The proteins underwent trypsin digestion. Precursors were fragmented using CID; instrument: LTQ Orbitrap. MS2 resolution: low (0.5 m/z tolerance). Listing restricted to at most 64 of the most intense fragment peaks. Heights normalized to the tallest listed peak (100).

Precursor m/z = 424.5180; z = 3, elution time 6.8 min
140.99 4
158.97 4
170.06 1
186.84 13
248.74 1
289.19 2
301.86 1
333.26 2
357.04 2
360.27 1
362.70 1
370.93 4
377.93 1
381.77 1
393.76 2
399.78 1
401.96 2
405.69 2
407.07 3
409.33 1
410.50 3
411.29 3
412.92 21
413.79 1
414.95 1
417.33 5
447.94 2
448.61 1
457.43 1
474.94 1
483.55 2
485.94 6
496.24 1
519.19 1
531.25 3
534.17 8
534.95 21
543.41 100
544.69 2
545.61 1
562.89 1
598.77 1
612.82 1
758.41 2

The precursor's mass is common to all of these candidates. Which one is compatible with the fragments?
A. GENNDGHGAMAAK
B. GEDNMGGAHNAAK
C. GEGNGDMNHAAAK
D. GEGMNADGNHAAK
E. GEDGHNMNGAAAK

Option: E; peptide: GEDGHNMNGAAAK. Matched b and y ions by option: 7 for A, 7 for B, 8 for C, 5 for D and 13 for E.

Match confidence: 99%
Fragment ions:
* 417.33 = y5
* 531.25 = y6
* 485.94 = y10^2
* 543.41 = y11^2
* 186.84 = b2
* 370.93 = b7^2
* 534.17 = y11-18^2
* 158.97 = a2